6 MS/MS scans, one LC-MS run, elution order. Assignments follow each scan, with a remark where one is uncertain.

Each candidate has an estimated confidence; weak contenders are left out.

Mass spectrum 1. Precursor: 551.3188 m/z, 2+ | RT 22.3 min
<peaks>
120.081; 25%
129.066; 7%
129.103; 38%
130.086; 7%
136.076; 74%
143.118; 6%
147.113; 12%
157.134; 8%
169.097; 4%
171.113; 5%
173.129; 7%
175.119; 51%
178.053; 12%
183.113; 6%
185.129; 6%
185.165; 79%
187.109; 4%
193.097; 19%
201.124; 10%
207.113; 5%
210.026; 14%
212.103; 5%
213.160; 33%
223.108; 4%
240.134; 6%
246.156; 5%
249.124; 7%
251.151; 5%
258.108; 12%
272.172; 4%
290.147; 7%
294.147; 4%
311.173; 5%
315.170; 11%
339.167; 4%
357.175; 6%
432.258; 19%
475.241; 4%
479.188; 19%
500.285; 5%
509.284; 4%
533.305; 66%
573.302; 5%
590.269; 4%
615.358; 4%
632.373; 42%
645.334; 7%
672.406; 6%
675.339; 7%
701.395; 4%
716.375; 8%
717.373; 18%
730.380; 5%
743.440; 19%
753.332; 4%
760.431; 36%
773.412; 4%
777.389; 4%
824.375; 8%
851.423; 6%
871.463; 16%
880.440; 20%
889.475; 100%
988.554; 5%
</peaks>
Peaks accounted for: 175.12: y1, 432.26: y4, 533.31: y5, 632.37: y6, 760.43: y7, 889.48: y8, 213.16: b2, 871.46: y8-H2O, 185.17: a2, 173.13: int(VT-CO), 183.11: int(VT-H2O), 201.12: int(VT), 258.11: int(EQ), 339.17: int(VEQ-H2O), 357.18: int(VEQ)
Match: LVEQVTGTVR (0.99)
Error: +3.7 ppm
Bond coverage: 6 of 9
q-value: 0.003
Measured neutral mass: 1100.623 Da
Order not fixed by the main ion series: L1-V2, G7-V9

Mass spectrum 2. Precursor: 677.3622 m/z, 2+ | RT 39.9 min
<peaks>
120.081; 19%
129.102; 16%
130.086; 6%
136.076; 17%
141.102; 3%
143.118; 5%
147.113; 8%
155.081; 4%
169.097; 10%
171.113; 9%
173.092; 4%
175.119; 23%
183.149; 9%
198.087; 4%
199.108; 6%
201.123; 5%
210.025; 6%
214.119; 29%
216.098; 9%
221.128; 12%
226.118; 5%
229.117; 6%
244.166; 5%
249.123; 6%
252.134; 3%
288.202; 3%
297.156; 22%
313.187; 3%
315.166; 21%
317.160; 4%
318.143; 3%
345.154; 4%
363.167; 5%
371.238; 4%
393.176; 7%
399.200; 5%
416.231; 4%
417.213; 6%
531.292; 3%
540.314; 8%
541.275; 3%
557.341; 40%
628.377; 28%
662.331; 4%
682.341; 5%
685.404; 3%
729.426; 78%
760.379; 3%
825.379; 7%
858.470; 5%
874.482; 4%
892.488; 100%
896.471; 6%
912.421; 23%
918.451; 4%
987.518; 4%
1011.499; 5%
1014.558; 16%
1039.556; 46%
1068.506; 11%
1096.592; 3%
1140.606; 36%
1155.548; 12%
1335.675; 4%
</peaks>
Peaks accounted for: 175.12: y1, 288.20: y2, 557.34: y5, 628.38: y6, 729.43: y7, 892.49: y8, 1039.56: y9, 1140.61: y10, 214.12: b2, 315.17: b3, 540.31: y5-NH3, 874.48: y8-H2O, 297.16: b3-H2O, 141.10: int(AP-CO), 155.08: int(TA-H2O), 169.10: int(AP), 171.11: int(PT-CO), 173.09: int(TA), 198.09: int(NT-H2O), 199.11: int(PT), 216.10: int(NT), 221.13: int(TF-CO), 249.12: int(TF), 345.15: int(NTF-H2O), 363.17: int(NTF), 120.08: immonium F, 136.08: immonium Y
Match: VNTFYTAPTAIR (0.99)
Error: +0.7 ppm
Bond coverage: 8 of 11
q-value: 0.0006
Measured neutral mass: 1352.710 Da
Order not fixed by the main ion series: V1-N2, P8-A10

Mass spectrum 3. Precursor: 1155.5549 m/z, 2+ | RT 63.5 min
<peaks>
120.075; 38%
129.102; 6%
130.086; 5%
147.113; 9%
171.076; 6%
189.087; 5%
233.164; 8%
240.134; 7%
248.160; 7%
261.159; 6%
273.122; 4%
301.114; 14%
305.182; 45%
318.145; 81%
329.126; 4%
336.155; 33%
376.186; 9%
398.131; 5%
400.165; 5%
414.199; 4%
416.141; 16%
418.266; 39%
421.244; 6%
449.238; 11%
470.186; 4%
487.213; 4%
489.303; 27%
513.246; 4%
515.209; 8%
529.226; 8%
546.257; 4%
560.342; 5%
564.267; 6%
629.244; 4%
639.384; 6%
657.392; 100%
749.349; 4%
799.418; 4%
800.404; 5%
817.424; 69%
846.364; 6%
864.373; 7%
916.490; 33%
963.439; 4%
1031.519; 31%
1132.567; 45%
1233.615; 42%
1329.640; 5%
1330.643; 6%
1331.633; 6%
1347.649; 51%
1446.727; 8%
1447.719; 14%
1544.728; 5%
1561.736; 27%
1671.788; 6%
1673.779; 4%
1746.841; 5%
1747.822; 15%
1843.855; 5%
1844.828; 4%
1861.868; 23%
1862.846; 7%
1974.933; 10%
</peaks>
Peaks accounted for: 147.11: y1, 1031.52: y10, 1447.72: y13, 318.15: b2, 546.26: b4, 129.10: y1-H2O, 130.09: y1-NH3, 1746.84: y16-H2O, 1747.82: y16-NH3, 1861.87: y17-H2O, 1862.85: y17-NH3, 1974.93: y18-H2O, 414.20: b3-NH3, 529.23: b4-NH3, 846.36: b7-NH3
Match: (ac)-M(ox)KIDSETMERAADQASDLLK (0.35)
Measured neutral mass: 2309.095 Da

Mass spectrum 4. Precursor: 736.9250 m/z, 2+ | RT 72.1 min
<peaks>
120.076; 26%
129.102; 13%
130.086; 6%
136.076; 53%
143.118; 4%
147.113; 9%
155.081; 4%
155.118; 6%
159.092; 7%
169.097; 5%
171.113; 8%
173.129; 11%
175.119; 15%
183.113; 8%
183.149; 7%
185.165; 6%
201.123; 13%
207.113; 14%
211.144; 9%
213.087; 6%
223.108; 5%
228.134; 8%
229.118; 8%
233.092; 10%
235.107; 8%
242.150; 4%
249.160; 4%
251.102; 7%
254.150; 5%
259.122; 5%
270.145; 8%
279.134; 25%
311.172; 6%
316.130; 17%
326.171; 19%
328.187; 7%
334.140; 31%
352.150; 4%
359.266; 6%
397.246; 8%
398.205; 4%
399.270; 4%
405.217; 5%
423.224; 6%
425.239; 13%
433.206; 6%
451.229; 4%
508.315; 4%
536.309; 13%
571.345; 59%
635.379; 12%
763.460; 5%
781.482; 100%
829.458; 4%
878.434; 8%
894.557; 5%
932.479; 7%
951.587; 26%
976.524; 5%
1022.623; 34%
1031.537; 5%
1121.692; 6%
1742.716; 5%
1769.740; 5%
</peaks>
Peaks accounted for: 147.11: y1, 359.27: y3, 571.35: y5, 781.48: y7, 951.59: y9, 1022.62: y10, 1121.69: y11, 251.10: b2, 352.15: b3, 129.10: y1-H2O, 130.09: y1-NH3, 233.09: b2-H2O, 334.14: b3-H2O, 433.21: b4-H2O, 223.11: a2, 143.12: int(VA-CO), 171.11: int(VA), 173.13: int(TV-CO), 183.11: int(TV-H2O), 183.15: int(IP-CO), 201.12: int(TV), 211.14: int(IP), 213.09: int(PD), 228.13: int(VAG), 229.12: int(DL), 242.15: int(AGI), 326.17: int(LPD), 328.19: int(DLV), 423.22: int(PLPD), 425.24: int(PDLV), 536.31: int(PLPDL), 635.38: int(PLPDLV), 136.08: immonium Y
Match: YSTVAGIPLPDLVK (0.99)
Error: +4.6 ppm
Bond coverage: 8 of 13
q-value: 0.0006
Measured neutral mass: 1471.835 Da
Order not fixed by the main ion series: Y1-S2, G6-I7, P8-L9, P10-D11, L12-V13

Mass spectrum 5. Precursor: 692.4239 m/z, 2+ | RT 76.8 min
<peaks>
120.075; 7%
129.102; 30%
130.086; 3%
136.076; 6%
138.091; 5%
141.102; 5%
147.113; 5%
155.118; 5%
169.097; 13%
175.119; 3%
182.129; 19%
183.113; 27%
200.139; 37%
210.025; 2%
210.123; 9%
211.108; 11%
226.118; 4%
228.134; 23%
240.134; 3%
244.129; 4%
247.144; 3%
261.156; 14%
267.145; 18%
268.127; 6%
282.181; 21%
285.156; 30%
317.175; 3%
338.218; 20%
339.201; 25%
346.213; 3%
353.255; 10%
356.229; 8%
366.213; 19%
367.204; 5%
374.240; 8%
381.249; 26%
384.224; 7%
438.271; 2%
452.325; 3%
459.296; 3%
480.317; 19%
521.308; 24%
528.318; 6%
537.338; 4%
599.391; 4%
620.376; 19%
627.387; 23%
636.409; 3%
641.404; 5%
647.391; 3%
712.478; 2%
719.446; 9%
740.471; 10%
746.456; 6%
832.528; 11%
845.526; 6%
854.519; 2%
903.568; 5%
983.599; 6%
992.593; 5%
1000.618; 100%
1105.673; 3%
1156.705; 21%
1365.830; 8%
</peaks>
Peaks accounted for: 147.11: y1, 261.16: y2, 374.24: y3, 521.31: y4, 620.38: y5, 719.45: y6, 832.53: y7, 903.57: y8, 1000.62: y9, 1156.71: y11, 228.13: b2, 285.16: b3, 384.22: b4, 129.10: y1-H2O, 130.09: y1-NH3, 244.13: y2-NH3, 356.23: y3-H2O, 983.60: y9-NH3, 210.12: b2-H2O, 211.11: b2-NH3, 267.15: b3-H2O, 268.13: b3-NH3, 366.21: b4-H2O, 647.39: b7-H2O, 746.46: b8-H2O, 845.53: b9-H2O, 992.59: b10-H2O, 1105.67: b11-H2O, 200.14: a2, 141.10: int(PA-CO), 169.10: int(PA), 247.14: int(VF), 282.18: int(PAL), 346.21: int(VVF), 381.25: int(VPAL), 459.30: int(LVVF), 480.32: int(PALVV), 627.39: int(PALVVF)
Match: QVGVPALVVFLNK (0.99)
Error: +3.4 ppm
Bond coverage: 11 of 12
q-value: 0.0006
Measured neutral mass: 1382.833 Da
Order not fixed by the main ion series: Q1-V2

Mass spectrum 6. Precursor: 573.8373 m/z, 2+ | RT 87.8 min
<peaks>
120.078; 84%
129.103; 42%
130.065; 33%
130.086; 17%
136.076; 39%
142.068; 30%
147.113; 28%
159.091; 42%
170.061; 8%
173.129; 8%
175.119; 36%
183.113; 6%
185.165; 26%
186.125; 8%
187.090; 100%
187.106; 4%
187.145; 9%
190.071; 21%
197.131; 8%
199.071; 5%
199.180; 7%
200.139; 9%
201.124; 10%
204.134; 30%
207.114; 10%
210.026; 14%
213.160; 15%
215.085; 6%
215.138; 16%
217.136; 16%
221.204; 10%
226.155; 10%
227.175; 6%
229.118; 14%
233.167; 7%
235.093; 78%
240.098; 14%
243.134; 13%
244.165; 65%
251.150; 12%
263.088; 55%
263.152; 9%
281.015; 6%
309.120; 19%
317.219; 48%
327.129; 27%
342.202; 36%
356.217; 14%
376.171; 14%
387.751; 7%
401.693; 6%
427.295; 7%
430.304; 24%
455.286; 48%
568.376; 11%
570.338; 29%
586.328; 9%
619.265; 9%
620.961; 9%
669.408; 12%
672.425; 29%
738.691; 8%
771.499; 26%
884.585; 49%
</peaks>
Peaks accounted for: 147.11: y1, 204.13: y2, 317.22: y3, 430.30: y4, 672.43: y6, 771.50: y7, 884.59: y8, 263.09: b2, 376.17: b3, 129.10: y1-H2O, 130.09: y1-NH3, 186.13: y2-H2O, 187.11: y2-NH3, 235.09: a2, 342.20: int(LVE), 356.22: int(EII), 455.29: int(LVEI)
Match: MMLVEIILGK (0.98)
Error: +4.2 ppm
Bond coverage: 7 of 9
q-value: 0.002
Measured neutral mass: 1145.660 Da
Order not fixed by the main ion series: E5-I6

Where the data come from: The proteins underwent trypsin digestion. The instrument was Q Exactive.